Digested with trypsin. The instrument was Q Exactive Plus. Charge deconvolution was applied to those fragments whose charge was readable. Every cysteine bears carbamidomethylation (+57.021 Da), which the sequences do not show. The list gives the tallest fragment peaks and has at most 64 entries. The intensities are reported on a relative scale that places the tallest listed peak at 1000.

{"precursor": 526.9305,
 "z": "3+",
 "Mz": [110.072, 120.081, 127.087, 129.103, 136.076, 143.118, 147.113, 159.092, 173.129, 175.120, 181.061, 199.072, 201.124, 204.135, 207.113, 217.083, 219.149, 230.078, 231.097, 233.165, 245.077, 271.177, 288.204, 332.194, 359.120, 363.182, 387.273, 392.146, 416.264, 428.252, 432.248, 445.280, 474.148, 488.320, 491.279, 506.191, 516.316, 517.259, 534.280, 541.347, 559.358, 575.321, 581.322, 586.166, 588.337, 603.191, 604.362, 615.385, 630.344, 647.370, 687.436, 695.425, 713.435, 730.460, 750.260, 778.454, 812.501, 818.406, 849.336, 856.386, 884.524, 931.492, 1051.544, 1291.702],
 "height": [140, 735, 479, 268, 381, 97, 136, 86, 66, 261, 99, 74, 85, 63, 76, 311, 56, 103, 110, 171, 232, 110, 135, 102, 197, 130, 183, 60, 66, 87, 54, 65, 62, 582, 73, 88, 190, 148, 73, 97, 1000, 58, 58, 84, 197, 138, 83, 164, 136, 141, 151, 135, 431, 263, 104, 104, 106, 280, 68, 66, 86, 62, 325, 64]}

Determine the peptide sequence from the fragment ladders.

Since the precursor at m/z 526.9305 has charge 3+, its neutral mass is 1577.770 Da.

For the y series, read from the C-terminus and start from water plus a proton (19.018):
y1 175.120: +156.102 = R
y2 288.204: +113.084 = L/I
y3 387.273: +99.069 = V
y4 488.320: +101.047 = T
y5 559.358: +71.038 = A
y6 730.460: +171.102 = K(+43.01)
Whole peptide (MH+) minus the last y ion: 848.32 = a stretch of undetermined residues

b series, N-terminal end first, starting from the mass of a proton (1.007):
b2 245.077: +244.070 = possibly D + E, or M(+15.99) + P (order not shown)
b3 359.120: +114.043 = N
b4 474.148: +115.028 = D
b5 603.191: +129.043 = E
b6 750.260: +147.069 = F
b7 849.336: +99.076 = V

Putting the steps together: [244.070 Da]NDEFVK[+43.0058]ATVLR. This is not a full sequence. L is written for L/I.

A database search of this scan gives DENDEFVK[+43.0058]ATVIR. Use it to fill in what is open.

- DE: calculated 244.070, observed 244.070
Calculated mass 1577.769 Da; observed 1577.770 Da.

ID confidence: 0.90
Matched peaks: 559.358 y5 | 120.081 imm(F) | 488.320 y4 | 713.435 y6-NH3 | 217.083 a2 | 730.460 y6 | 175.120 y1 | 245.077 b2 | 359.120 b3 | 387.273 y3 | 603.191 b5 | 288.204 y2 | 271.177 y2-NH3 | 812.501 y7-NH3 | 750.260 b6 | 230.078 int ND | 541.347 y5-H2O | 506.191 int NDEF | 201.124 int TV | 586.166 b5-NH3 | 849.336 b7 | 173.129 int TV-CO | 474.148 b4 | 392.146 int DEF